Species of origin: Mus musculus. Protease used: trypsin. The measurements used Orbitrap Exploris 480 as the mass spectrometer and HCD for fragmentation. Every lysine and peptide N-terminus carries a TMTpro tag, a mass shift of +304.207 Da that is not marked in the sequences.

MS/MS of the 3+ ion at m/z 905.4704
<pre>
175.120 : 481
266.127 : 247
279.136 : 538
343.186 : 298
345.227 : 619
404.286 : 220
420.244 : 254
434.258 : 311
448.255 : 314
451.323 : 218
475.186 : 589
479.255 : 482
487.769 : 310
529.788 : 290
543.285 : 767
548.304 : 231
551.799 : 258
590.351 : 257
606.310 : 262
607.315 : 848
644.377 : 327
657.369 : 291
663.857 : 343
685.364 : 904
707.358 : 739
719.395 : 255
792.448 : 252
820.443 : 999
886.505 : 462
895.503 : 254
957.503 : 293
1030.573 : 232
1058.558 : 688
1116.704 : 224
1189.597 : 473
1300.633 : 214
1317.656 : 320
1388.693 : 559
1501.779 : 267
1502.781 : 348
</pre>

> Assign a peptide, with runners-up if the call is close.
DGETIHQQLAQMGDLEAIDVAR - high, 99%

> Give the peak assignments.
175.12 = y1; 266.13 = int. HQ; 345.23 = y3; 420.24 = b1; 479.26 = b6^2; 543.29 = b7^2; 606.31 = b3; 607.32 = b8^2; 644.38 = y6; 663.86 = b9^2; 707.36 = b4; 792.45 = a5; 820.44 = b5; 886.51 = y8; 957.50 = b6; 1058.56 = y10; 1189.60 = y11; 1300.63 = y12-17; 1317.66 = y12; 1388.69 = y13; 1501.78 = y14; 1502.78 = y14 13C